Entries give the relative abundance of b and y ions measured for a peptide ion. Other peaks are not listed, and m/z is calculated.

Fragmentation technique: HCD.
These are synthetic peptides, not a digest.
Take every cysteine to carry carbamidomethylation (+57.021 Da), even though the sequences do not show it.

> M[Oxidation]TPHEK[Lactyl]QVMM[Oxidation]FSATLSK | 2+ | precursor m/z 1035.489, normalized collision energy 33
147.113	66.55 (y1)
234.145	100.00 (y2)
347.229	67.97 (y3)
448.277	57.08 (y4)
519.314	28.74 (y5)
606.346	39.77 (y6)
659.285	25.39 (b10(2+))
753.414	34.81 (y7)
812.361	41.46 (b6)
911.447	34.72 (y15(2+))
940.419	27.51 (b7)
1039.488	63.13 (b8)
1170.528	27.22 (b9)

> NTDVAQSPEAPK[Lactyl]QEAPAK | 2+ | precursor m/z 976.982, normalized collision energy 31
147.113	15.95 (y1)
216.098	100.00 (b2)
218.150	3.34 (y2)
315.203	33.06 (y3)
331.125	84.23 (b3)
386.240	27.20 (y4)
430.193	37.28 (b4)
501.230	27.73 (b5)
515.282	8.58 (y5)
619.325	2.21 (y11(2+))
629.289	10.31 (b6)
643.341	10.21 (y6)
662.841	4.88 (y12(2+))
716.321	10.86 (b7)
726.870	1.26 (y13(2+))
843.457	2.25 (y7)
868.410	2.07 (b16(2+))
940.510	42.29 (y8)
942.416	0.59 (b9)
1011.547	26.46 (y9)
1013.453	8.60 (b10)
1110.506	2.41 (b11)
1140.589	1.72 (y10)
1237.642	82.96 (y11)
1310.622	1.61 (b12)
1324.674	41.99 (y12)
1452.733	15.59 (y13)
1523.770	13.02 (y14)
1622.838	3.25 (y15)
1638.761	0.80 (b15)

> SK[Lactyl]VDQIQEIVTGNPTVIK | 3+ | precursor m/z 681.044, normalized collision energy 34
147.113	11.19 (y1)
260.197	14.66 (y2)
288.155	55.76 (b2)
315.658	6.90 (b5(2+))
359.265	5.51 (y3)
372.200	8.67 (b6(2+))
387.224	28.22 (b3)
436.230	17.49 (b7(2+))
500.751	12.70 (b8(2+))
557.366	48.75 (y5)
630.309	60.21 (b5)
671.409	7.18 (y6)
728.430	53.86 (y7)
743.393	41.31 (b6)
829.478	100.00 (y8)
928.546	80.27 (y9)
1000.495	33.28 (b8)
1041.630	15.88 (y10)
1170.673	16.33 (y11)

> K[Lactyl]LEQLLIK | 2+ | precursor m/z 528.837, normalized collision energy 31
147.113	100.00 (y1)
260.197	24.35 (y2)
314.207	51.76 (b2)
373.281	13.09 (y3)
399.242	15.76 (b6(2+))
443.250	47.85 (b3)
486.365	9.68 (y4)
571.309	16.41 (b4)
614.424	12.83 (y5)
684.393	33.15 (b5)
743.466	68.02 (y6)
797.477	11.43 (b6)
856.550	28.81 (y7)
910.561	0.51 (b7)

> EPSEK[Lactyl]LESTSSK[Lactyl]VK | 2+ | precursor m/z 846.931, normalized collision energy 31
147.113	69.53 (y1)
227.103	12.95 (b2)
246.181	26.34 (y2)
443.177	12.05 (b4)
446.297	74.32 (y3)
469.245	1.63 (y8(2+))
533.329	10.31 (y4)
620.361	24.89 (y5)
625.846	3.98 (y10(2+))
643.293	23.00 (b5)
690.367	2.33 (y11(2+))
721.409	19.02 (y6)
782.409	5.69 (y13(2+))
808.441	75.68 (y7)
937.484	75.68 (y8)
972.452	6.93 (b8)
1050.568	100.00 (y9)
1160.532	4.62 (b10)
1250.684	23.85 (y10)
1379.726	4.10 (y11)
1466.758	14.34 (y12)

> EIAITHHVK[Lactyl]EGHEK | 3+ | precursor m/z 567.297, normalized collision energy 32
147.113	17.27 (y1)
207.111	0.92 (y3(2+))
243.134	29.37 (b2)
276.155	14.82 (y2)
314.171	8.88 (b3)
333.184	0.69 (b6(2+))
400.201	1.50 (y6(2+))
413.214	4.87 (y3)
427.255	1.20 (b4)
449.735	10.40 (y7(2+))
470.236	11.30 (y4)
518.265	35.03 (y8(2+))
528.303	1.04 (b5)
551.306	0.68 (b9(2+))
586.794	35.01 (y9(2+))
599.278	9.56 (y5)
637.318	87.60 (y10(2+))
644.338	1.62 (b11(2+))
693.860	31.57 (y11(2+))
712.868	2.79 (b12(2+))
729.378	100.00 (y12(2+))
777.389	1.58 (b13(2+))
785.920	1.48 (y13(2+))
799.394	23.46 (y6)
802.421	0.50 (b7)
898.463	25.93 (y7)
1035.522	34.28 (y8)
1172.581	2.22 (y9)
1230.648	0.59 (b10)
1273.628	1.41 (y10)